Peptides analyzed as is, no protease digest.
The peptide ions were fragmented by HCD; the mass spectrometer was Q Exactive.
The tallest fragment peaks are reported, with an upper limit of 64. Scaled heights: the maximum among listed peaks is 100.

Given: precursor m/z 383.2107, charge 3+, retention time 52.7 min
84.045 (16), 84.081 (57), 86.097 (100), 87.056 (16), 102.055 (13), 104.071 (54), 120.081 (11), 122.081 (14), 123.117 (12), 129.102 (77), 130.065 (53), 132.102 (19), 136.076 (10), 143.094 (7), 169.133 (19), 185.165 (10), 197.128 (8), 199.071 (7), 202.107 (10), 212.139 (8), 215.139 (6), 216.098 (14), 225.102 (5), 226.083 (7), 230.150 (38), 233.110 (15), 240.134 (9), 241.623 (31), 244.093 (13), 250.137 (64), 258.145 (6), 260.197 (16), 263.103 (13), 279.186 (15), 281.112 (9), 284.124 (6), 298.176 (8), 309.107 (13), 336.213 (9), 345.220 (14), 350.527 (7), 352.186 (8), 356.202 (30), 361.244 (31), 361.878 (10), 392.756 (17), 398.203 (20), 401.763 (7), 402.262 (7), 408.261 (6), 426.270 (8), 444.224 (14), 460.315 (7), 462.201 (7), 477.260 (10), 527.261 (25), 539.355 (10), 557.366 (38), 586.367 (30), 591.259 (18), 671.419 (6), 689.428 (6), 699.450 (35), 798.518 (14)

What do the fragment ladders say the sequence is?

With m/z 383.2107 and charge 3+, the precursor has a neutral mass of 1146.610 Da.

y series, read from the C-terminus, beginning at water plus a proton (19.018):
y1 132.102: +113.084 = L/I
y2 260.197: +128.095 = K
y3 361.244: +101.047 = T
y4 460.315: +99.071 = V
y5 557.366: +97.051 = P
How far from the last y ion to MH+? 590.25 = residues left unassigned

b series, reading in from the N-terminus, initial value a proton (1.007):
b2 258.145: +257.138 = maybe E + K, or R + T; order not shown
b3 444.224: +186.079 = W
b4 591.259: +147.035 = M(+15.99)

Partial sequence: [257.138]WM(+15.99)PVTKL. L stands for leucine or isoleucine, which have the same mass.

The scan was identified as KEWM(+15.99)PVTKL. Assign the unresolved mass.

KE accounts for the 257.138 gap (calc. 257.138).
Its calculated mass is 1146.611 Da, and the precursor gives 1146.610.

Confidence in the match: 0.99
Explained peaks:
ion	m/z
immonium E-H2O	84.045
immonium K-NH3	84.081
immonium L/I	86.097
immonium E	102.055
y1+	132.102
a2+	230.150
b2-H2O+	240.134
b2+	258.145
y2+	260.197
y5++	279.186
internal-PVT	298.176
y3+	361.244
precursor-CH4SO+++	361.878
internal-PVTK	426.270
b3+	444.224
y4+	460.315
b4-CH4SO+	527.261
y5-H2O+	539.355
y5+	557.366
b4+	591.259